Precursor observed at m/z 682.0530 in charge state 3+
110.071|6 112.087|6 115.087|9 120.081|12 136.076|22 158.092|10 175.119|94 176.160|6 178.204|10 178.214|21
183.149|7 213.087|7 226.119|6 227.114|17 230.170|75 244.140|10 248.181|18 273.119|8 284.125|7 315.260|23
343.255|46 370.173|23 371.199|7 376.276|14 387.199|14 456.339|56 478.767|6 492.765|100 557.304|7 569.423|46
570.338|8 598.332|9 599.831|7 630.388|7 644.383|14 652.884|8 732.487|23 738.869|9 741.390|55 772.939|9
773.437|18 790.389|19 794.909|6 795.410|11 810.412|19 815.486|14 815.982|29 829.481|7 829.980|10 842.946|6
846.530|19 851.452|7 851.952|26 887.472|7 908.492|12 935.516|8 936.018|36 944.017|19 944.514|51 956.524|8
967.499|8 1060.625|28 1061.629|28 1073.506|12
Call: (+229.16)-LLIYNVN(+0.98)SRPSGIPDR, very high
PTMs: a TMT 6/10/11-plex tag on the N-terminus and deamidation on N7 | Calculated mass: 2043.1316 Da | Mass error: +2.7 ppm | Explained intensity: 62% | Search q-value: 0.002 | Stretches of unproven order: V6-N7, S8-R9, P10-S11, P14-D15
Ions assigned:
110.071|6 [n/a] 112.087|6 [immonium R-NH3] 115.087|9 [n/a] 120.081|12 [n/a] 136.076|22 [immonium Y] 158.092|10 [y1-NH3] 175.119|94 [y1] 176.160|6 [n/a] 178.204|10 [n/a] 178.214|21 [n/a]
183.149|7 [n/a] 213.087|7 [internal PD] 226.119|6 [n/a] 227.114|17 [n/a] 230.170|75 [cleaved tag] 244.140|10 [internal SR] 248.181|18 [n/a] 273.119|8 [y2-NH3] 284.125|7 [n/a] 315.260|23 [a1]
343.255|46 [b1] 370.173|23 [y3-NH3] 371.199|7 [y7²⁺] 376.276|14 [n/a] 387.199|14 [y3] 456.339|56 [b2] 478.767|6 [n/a] 492.765|100 [y9²⁺] 557.304|7 [y5] 569.423|46 [b3]
570.338|8 [n/a] 598.332|9 [n/a] 599.831|7 [n/a] 630.388|7 [n/a] 644.383|14 [n/a] 652.884|8 [n/a] 732.487|23 [b4] 738.869|9 [n/a] 741.390|55 [y7] 772.939|9 [b12²⁺]
773.437|18 [n/a] 790.389|19 [n/a] 794.909|6 [y14²⁺] 795.410|11 [y14²⁺ 13C] 810.412|19 [n/a] 815.486|14 [n/a] 815.982|29 [n/a] 829.481|7 [b13²⁺] 829.980|10 [b13²⁺ 13C] 842.946|6 [n/a]
846.530|19 [b5] 851.452|7 [y15²⁺] 851.952|26 [n/a] 887.472|7 [n/a] 908.492|12 [n/a] 935.516|8 [b15²⁺] 936.018|36 [n/a] 944.017|19 [n/a] 944.514|51 [n/a] 956.524|8 [n/a]
967.499|8 [y9-NH3] 1060.625|28 [b7] 1061.629|28 [b7 13C] 1073.506|12 [n/a]

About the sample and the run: This one is from Felis catus. Automated serum protein digestion on a liquid handler; nano RP-LC (C18, 50 cm, 180 min) on Orbitrap Fusion Lumos, positive DDA with HCD; cohort 2 used Vanquish Neo and FAIMS Pro (CV -45/-60/-75 V). Enzyme: trypsin. Which instrument? Orbitrap Fusion Lumos.